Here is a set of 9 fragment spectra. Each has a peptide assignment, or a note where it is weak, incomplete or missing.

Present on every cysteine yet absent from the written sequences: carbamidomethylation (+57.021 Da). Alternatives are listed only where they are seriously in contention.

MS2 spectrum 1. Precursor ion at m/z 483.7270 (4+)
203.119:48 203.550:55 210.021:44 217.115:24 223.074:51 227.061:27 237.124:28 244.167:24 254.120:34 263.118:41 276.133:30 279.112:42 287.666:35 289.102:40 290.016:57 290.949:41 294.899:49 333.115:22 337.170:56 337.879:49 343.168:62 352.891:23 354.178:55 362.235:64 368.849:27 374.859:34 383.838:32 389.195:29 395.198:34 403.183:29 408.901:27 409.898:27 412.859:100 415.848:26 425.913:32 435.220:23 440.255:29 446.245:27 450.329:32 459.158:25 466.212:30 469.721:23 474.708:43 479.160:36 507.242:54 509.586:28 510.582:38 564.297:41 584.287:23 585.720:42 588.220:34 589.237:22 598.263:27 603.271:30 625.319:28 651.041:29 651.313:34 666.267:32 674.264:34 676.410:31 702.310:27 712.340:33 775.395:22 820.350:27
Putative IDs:
1. CQDKGLTYQEAM(+15.99)ESKK (probable, 90%)
Intensity explained: 12%; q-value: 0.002; Species: Saccharomyces cerevisiae
Marked peaks: 237.12 y6+++, 289.10 b2, 362.24 y3, 474.71 b8-H2O++, 589.24 b5, 603.27 b10-H2O++, 702.31 b6, 820.35 b14-H2O++

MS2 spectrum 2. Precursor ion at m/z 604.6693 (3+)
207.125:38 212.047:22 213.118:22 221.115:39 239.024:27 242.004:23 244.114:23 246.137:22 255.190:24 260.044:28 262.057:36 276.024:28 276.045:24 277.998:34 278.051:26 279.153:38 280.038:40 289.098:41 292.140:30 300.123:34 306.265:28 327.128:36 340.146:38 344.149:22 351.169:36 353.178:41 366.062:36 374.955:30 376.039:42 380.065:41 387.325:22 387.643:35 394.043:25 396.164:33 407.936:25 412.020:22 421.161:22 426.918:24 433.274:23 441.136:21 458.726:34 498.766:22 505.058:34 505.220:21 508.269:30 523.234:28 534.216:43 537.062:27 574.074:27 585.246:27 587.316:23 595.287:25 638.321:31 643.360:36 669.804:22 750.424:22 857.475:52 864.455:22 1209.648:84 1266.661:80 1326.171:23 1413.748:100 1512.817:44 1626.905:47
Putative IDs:
1. VSLVFGNVHEEDILLK (probable, 90%)
Intensity explained: 16%; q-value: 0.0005; Species: Saccharomyces cerevisiae
Marked peaks: 498.77 y8++, 1209.65 y10, 1266.66 y11, 1413.75 y12, 1512.82 y13

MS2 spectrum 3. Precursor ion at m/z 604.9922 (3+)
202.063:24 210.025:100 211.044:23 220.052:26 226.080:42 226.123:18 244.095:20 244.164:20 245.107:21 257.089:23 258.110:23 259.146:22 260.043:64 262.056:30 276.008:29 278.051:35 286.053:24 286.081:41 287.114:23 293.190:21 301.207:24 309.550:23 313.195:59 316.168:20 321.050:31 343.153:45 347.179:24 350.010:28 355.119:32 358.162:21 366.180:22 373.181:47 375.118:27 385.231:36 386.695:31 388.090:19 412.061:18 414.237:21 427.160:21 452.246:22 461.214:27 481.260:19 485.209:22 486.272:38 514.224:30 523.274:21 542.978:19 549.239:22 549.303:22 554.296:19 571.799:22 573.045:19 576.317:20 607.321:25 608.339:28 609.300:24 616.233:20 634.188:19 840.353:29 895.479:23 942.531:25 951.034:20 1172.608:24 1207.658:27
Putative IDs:
1. DPKGISGLVKTPVDDSGK (uncertain, 40%)
Marked peaks: 523.27 y10++, 608.34 y12++

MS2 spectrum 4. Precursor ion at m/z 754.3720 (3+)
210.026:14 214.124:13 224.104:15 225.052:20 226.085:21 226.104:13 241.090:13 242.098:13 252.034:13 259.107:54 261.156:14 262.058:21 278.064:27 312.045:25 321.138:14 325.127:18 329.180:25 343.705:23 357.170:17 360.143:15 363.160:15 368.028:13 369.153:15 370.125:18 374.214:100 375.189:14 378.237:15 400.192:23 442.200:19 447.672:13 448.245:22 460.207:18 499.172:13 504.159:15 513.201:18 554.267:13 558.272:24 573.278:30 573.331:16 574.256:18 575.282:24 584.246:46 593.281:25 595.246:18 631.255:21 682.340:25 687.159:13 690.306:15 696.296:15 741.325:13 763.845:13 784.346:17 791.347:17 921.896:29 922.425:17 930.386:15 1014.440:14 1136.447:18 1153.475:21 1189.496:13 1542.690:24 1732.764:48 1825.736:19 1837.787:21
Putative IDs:
1. GATTEEDDALADQLRGSLKDR (outside chance, 30%)
Marked peaks: 442.20 b5-H2O, 460.21 b5, 922.43 b18++, 1189.50 b12

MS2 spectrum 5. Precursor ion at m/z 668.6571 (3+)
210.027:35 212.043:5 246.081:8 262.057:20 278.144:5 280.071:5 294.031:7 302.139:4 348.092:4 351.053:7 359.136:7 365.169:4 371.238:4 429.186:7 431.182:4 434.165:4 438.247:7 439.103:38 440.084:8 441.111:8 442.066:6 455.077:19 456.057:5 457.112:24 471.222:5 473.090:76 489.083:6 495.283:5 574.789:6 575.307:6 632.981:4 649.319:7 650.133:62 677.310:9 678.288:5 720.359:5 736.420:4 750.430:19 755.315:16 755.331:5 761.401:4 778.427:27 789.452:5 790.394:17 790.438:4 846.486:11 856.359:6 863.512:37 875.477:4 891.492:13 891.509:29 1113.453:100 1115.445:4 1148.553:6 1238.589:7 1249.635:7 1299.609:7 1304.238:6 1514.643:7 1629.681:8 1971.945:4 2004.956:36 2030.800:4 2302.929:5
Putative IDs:
1. KGGKPYFIPCTPYGCMK (probable, 90%)
Intensity explained: 32%; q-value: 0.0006; Species: Saccharomyces cerevisiae
Marked peaks: 359.14 PCT internal, 371.24 b4, 574.79 b10++, 678.29 y11-H2O++, 750.43 a7, 755.32 y6, 761.40 b7-NH3, 778.43 b7, 856.36 y7, 863.51 a8, 891.51 b8, 1113.45 y9, 1249.64 b11

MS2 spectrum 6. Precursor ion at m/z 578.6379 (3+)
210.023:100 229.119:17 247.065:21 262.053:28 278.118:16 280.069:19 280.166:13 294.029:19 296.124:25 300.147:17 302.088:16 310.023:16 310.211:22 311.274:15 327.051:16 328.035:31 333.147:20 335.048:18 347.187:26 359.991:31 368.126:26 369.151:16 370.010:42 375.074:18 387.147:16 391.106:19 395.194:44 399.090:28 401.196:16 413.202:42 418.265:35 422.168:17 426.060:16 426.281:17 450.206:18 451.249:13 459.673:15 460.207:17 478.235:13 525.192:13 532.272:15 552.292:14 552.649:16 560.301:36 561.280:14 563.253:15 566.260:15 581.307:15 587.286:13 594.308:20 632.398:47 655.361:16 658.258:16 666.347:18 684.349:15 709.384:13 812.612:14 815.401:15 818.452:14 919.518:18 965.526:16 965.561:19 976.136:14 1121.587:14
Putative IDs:
1. SIDPTVAMTGELTLTGK (probable, 90%)
Intensity explained: 21%; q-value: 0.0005; Species: Saccharomyces cerevisiae
Marked peaks: 395.19 b4-H2O, 413.20 b4, 418.27 y4, 451.25 y9-H2O++, 552.29 y11-H2O++, 632.40 y6, 666.35 b7-H2O, 684.35 b7, 815.40 b8, 818.45 y8, 919.52 y9, 1121.59 y11

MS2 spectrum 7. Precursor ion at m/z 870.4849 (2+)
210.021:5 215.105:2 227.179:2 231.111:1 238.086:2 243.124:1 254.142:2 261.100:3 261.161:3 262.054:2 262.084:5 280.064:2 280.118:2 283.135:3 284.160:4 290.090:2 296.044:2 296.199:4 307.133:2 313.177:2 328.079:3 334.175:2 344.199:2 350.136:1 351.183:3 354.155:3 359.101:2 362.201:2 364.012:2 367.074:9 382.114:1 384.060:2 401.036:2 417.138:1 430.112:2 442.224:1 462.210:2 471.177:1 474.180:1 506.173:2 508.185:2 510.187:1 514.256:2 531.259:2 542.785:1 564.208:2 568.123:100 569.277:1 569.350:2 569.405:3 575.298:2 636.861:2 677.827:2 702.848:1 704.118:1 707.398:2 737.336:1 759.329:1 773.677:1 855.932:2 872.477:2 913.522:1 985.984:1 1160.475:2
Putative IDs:
1. LDTCLPEQLTPLLVK (uncertain, 60%)
Marked peaks: 569.35 y10++, 569.41 y5

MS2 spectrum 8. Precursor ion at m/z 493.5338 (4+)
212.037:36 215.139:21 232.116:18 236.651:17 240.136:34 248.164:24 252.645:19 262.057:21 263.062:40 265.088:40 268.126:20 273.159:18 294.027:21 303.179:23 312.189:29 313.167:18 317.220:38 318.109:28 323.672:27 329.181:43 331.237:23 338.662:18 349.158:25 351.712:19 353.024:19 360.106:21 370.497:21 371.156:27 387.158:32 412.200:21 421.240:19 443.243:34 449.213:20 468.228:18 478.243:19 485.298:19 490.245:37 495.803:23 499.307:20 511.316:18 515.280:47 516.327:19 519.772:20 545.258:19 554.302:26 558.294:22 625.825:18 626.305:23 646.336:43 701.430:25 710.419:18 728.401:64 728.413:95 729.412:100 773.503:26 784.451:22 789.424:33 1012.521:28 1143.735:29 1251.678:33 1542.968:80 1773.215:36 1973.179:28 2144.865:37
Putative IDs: not identified

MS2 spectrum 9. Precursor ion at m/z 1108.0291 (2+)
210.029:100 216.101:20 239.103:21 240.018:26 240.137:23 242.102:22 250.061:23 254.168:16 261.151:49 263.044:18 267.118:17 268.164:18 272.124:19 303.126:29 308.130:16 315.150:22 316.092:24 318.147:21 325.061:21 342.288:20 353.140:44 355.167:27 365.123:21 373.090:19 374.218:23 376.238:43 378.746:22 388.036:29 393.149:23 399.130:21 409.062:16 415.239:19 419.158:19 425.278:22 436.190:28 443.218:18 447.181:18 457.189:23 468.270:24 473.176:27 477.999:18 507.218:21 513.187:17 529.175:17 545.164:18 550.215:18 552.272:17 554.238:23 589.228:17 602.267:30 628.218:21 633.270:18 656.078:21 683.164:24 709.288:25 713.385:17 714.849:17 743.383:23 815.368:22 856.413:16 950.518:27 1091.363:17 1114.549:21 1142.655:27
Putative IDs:
1. SSYPGQITGNMICVGFLEGGK (uncertain, 50%)
Marked peaks: 261.15 y3, 602.27 b6-H2O

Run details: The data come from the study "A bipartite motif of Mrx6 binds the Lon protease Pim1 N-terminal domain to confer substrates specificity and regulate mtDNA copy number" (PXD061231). The sample originates from Saccharomyces cerevisiae. Digestion: trypsin. The mass spectrometer was impact II. These are deconvoluted peaks, so an ion of higher charge, the precursor included, can appear at its 1+ m/z.